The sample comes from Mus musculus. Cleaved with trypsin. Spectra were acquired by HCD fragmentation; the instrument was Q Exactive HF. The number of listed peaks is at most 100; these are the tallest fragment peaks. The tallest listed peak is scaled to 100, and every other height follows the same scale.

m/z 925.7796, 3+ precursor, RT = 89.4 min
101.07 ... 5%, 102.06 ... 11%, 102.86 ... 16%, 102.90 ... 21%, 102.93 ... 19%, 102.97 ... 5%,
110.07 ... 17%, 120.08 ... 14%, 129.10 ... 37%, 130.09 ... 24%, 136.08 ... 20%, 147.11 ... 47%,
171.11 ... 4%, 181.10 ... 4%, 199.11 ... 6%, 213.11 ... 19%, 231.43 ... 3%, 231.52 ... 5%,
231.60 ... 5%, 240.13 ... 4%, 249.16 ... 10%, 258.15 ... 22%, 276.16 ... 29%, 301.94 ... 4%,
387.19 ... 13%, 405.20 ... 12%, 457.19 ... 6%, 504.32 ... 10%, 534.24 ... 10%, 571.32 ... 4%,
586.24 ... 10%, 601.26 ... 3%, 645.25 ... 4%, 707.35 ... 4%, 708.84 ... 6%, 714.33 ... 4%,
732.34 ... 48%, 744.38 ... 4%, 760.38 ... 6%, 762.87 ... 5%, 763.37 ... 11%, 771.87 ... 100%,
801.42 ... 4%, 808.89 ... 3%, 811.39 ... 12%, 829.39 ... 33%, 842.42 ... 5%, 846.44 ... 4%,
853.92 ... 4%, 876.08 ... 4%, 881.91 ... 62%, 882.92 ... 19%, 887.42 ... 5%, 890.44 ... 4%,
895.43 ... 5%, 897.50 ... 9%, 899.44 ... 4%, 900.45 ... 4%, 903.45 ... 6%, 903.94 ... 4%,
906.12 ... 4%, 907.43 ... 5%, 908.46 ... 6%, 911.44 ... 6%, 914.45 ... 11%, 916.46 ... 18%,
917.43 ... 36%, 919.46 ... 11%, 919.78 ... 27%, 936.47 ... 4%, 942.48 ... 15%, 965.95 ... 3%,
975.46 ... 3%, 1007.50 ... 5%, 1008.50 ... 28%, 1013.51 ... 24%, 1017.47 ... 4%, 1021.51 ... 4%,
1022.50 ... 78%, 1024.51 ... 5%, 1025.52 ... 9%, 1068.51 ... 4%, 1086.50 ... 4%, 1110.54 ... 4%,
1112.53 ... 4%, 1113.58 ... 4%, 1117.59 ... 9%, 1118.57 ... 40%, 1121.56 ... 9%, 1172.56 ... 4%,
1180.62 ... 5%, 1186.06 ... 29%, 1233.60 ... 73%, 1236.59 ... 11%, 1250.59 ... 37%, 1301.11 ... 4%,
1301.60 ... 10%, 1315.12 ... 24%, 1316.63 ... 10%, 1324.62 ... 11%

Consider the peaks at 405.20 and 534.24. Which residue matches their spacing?
The separation is 129.04, consistent with glutamate (E) at residue mass 129.04.

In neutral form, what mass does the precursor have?
2774.317 Da; that is (m/z − 1.00728) times 3.

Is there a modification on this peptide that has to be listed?
No, there is none to report.

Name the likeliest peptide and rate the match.
YLFYRFLDDEREDAPLPTEEEK (confidence 0.99)

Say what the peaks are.
102.06 -> imm(E) | 120.08 -> imm(F) | 129.10 -> y1-H2O | 130.09 -> y1-NH3 | 136.08 -> imm(Y) | 147.11 -> y1 | 171.11 -> int PT-CO | 181.10 -> int PT-H2O | 199.11 -> int PT | 249.16 -> a2 | 258.15 -> y2-H2O | 276.16 -> y2 | 387.19 -> y3-H2O | 405.20 -> y3 | 457.19 -> int PTEE | 534.24 -> y4 | 586.24 -> int PTEEE | 707.35 -> y12++ | 714.33 -> y6-H2O | 732.34 -> y6 | 762.87 -> y13-H2O++ | 771.87 -> y13++ | 829.39 -> y14++ | 881.91 -> b13++ | 917.43 -> b14++ | 919.78 -> parent-H2O+++ | 942.48 -> y8 | 965.95 -> b15++ | 1013.51 -> y9 | 1022.50 -> b16++ | 1086.50 -> y18-NH3++ | 1110.54 -> y10-H2O | 1112.53 -> b18-H2O++ | 1118.57 -> b8 | 1121.56 -> b18++ | 1186.06 -> b19++ | 1233.60 -> b9 | 1250.59 -> b20++ | 1315.12 -> b21++

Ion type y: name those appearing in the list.
y1, y2, y3, y4, y6, y8, y9, y12, y13 and y14.

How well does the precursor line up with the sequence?
The computed m/z is 925.7765; the error is therefore +3.4 ppm.

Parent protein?
Rap guanine nucleotide exchange factor 4 (Rapgef4, Q9EQZ6), residues 284 to 305.